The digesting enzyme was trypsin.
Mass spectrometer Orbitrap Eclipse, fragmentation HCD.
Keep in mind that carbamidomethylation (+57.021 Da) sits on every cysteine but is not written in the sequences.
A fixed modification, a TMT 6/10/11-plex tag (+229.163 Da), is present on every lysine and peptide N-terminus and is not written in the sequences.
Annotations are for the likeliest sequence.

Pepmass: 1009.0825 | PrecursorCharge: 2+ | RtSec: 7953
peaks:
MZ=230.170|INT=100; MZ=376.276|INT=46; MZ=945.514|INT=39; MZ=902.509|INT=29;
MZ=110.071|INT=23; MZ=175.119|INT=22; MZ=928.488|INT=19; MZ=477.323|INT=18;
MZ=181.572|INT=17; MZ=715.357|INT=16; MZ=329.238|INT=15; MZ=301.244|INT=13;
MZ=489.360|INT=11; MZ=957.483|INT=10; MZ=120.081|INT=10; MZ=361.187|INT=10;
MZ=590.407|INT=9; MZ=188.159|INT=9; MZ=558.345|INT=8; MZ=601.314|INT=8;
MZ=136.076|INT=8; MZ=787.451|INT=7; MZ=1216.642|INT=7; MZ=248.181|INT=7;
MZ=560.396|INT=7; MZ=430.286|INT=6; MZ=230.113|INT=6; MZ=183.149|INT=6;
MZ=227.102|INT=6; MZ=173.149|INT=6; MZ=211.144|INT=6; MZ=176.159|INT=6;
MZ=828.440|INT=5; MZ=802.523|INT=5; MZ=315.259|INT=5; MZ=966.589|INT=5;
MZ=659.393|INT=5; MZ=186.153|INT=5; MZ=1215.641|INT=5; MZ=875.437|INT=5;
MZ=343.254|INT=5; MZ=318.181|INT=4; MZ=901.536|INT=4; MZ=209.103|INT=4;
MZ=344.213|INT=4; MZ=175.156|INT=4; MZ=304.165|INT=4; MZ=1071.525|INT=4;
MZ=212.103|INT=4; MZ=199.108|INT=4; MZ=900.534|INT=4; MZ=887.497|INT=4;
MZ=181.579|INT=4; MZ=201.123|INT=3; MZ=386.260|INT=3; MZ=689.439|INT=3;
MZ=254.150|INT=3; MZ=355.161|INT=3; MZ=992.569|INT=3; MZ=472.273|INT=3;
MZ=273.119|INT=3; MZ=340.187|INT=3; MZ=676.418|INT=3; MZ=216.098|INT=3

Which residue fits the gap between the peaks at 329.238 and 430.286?
The spacing of 101.048 matches threonine (T), whose residue mass is 101.048.

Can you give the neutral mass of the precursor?
With 1.00728 as the proton mass, (m/z − 1.00728) × 2 = 2016.150 Da.

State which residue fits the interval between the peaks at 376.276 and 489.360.
Peak-to-peak difference 113.084; matches leucine or isoleucine (L/I), residue mass 113.084.

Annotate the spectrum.
- y1, 376.276
- y2, 489.360
- y3, 560.396
- y4, 689.439
- y5, 802.523
- b1, 329.238
- b2, 430.286
- b3, 558.345
- b4, 659.393
- b5, 787.451
- b6, 900.534
- b9, 1215.641
- a1, 301.244
- tag ion, 230.170
- b9 M+1, 1216.642

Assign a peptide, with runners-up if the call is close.
VTQTQLAEDIEALK (prob. 0.99)

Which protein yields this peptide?
Transmembrane and coiled-coil domain protein 3 (Tmcc3, Q8R310), residues 299 to 312.

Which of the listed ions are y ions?
y1, y2, y3, y4 and y5.

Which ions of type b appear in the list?
b1, b2, b3, b4, b5, b6 and b9.